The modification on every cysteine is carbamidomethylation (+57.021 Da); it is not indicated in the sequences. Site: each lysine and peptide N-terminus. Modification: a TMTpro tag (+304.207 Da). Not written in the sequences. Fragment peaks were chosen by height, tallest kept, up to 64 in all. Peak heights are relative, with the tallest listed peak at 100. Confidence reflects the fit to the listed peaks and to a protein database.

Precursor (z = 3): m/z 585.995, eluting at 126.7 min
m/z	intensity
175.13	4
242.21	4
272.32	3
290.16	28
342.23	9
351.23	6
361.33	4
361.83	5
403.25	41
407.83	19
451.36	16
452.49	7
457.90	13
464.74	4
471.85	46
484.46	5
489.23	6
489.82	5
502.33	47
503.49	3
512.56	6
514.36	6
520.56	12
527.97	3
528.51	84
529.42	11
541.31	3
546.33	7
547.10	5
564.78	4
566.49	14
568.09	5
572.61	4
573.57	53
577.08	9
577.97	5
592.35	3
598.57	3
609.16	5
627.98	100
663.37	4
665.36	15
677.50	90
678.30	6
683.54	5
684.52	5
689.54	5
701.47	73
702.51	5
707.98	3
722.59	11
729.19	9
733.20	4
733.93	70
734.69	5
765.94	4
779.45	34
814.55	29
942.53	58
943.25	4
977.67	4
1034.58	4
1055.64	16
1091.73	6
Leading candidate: FNVGGYIQAVLDR
Posterior probability: 99%
Next best: n/a
Chemical formula: C74[13C]7H127N19[15N]2O22 | Theoretical neutral mass: 1754.9640 Da | Explained intensity: 82% | Cleavages seen: 11 of 12 | Precursor neutral mass: 1754.963 Da | Residues the ladder does not order: F1-N2
Identified fragments: 175.13 y1, 290.16 y2, 342.23 y6-H2O^2+, 351.23 y6^2+, 403.25 y3, 407.83 y7^2+, 471.85 b6^2+, 489.23 y8^2+, 502.33 y4, 503.49 y4 M+1, 528.51 b7^2+, 546.33 y10^2+, 566.49 b2, 573.57 y5, 592.35 b8^2+, 627.98 b9^2+, 665.36 b3, 677.50 b10^2+, 701.47 y6, 702.51 y6 M+1, 722.59 b4, 733.93 b11^2+, 779.45 b5, 814.55 y7, 942.53 b6, 977.67 y8, 1034.58 y9, 1055.64 b7, 1091.73 y10

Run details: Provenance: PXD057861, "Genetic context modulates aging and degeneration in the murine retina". The origin of the sample is Mus musculus. Sample details: material: retina; mixed conditions: nine mouse strains at 4, 12 and 18 months, both sexes, plus pooled carrier channel. The digest was prepared with trypsin. Instrument: Orbitrap Eclipse, CID. Fragment m/z values are accurate only to about 0.5.